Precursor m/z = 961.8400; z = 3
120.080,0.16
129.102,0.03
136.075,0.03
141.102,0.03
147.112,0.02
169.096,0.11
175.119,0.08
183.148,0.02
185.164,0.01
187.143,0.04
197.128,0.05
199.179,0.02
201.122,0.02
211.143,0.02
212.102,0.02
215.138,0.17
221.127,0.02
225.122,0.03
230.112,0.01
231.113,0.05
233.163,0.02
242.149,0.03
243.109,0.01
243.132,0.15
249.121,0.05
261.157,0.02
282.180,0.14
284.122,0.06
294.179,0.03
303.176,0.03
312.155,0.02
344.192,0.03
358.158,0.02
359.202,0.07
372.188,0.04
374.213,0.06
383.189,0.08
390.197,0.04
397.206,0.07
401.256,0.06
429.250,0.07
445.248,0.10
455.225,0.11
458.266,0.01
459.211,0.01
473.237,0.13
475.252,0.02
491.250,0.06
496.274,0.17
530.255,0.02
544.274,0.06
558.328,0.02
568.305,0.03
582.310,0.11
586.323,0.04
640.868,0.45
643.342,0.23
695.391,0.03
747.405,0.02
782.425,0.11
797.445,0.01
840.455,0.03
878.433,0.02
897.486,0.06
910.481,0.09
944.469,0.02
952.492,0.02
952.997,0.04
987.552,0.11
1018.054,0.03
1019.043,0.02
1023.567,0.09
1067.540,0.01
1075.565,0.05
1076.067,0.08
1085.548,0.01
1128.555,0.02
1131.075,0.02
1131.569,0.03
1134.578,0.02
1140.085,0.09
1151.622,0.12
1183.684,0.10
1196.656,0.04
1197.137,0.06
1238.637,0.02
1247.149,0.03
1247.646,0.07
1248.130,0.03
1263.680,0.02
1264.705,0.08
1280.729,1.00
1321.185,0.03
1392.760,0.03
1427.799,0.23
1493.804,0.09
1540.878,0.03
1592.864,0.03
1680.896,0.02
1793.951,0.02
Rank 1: ELFTIEDLQNSVTQLQLQSLHAAQR picked at isotope +1
Chance of being right: 0.90
Modifications: none | Elemental formula: C125H204N36O42 | Theoretical neutral mass: 2881.4934 Da | Explained intensity: 37% | Backbone bonds with an ion: 22 of 24 | Protein: DNA excision repair protein ERCC-6-like (ERCC6L, Q2NKX8) | Position in protein: 626-650 | Taxon: Homo sapiens
Fragment matches:
immonium F	120.080
y1+	175.119
a2+	215.138
b2-H2O+	225.122
b2+	243.132
y2+	303.176
int IED	358.158
b3-H2O+	372.188
y3+	374.213
b3+	390.197
y4+	445.248
b4-H2O+	473.237
b4+	491.250
y5+	582.310
b5-H2O+	586.323
y6+	695.391
y13++	747.405
y7+	782.425
y15++	840.455
y16++	897.486
y8+	910.481
y17-H2O++	952.492
y17-NH3++	952.997
y18++	1018.054
y9+	1023.567
y19++	1075.565
y19++ iso1	1076.067
y20-H2O++	1131.075
y20-NH3++	1131.569
y20++	1140.085
y10+	1151.622
y22-NH3++	1238.637
y22++	1247.149
y22++ iso1	1247.646
y11+	1264.705
y12+	1392.760
y13+	1493.804
y14+	1592.864
y16+	1793.951

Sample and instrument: The sample analysed here came from Homo sapiens. Experimental condition: run type: fraction series; strain: HEK293; material: cells; dose: 1 mg peptide; fraction: 02. The sample was digested using trypsin. Fragmentation type: HCD.